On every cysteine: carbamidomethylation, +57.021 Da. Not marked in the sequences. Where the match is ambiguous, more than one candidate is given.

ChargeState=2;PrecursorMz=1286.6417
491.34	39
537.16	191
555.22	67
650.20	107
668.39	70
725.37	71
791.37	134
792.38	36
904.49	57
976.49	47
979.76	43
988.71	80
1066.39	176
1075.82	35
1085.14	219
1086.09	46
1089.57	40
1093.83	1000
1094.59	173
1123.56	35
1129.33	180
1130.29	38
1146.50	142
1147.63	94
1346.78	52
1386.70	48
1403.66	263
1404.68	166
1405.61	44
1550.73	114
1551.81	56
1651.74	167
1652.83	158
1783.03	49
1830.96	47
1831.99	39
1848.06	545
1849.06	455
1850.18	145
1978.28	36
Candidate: DSLAPLQPVTFGSLGNALSNNDADR - 99%
Modifications: none | Chemical formula: C109H174N32O40 | Theoretical neutral mass: 2571.2565 Da | Error: +4.8 ppm | Explained intensity: 71% | Taxon: Bdellovibrio bacteriovorus | Residues whose order the peaks leave open: D1-L3, P5-L6, P8-V9, S13-L14, N16-L18, S19-R25
Labelled peaks: 1093.83 is y(21)++, 1848.06 is y(18), 1849.06 is y(18) isotope, 1403.66 is y(14), 1129.33 is y(22)++, 1651.74 is y(16), 1404.68 is y(14) isotope, 1652.83 is y(16) isotope, 1146.50 is y(11), 791.37 is y(7), 1550.73 is y(15), 1147.63 is y(11) isotope, 988.71 is y(19)++, 725.37 is b(7), 1551.81 is y(15) isotope, 1346.78 is y(13), 1386.70 is y(14)-NH3, 1830.96 is y(18)-NH3, 1089.57 is y(10), 1831.99 is y(18)-NH3 isotope, 792.38 is y(7) isotope

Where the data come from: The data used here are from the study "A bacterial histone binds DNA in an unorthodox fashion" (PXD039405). Experimental condition: organism: Bdellovibrio bacteriovorus; material: cells; extract: sucrose gradient top fraction (soluble cytosolic proteins); method: LTQ Orbitrap Velos, CID, 120 min stepped gradient. enzyme=trypsin. Fragmentation used: CID. Fragment m/z values are accurate only to about 0.5.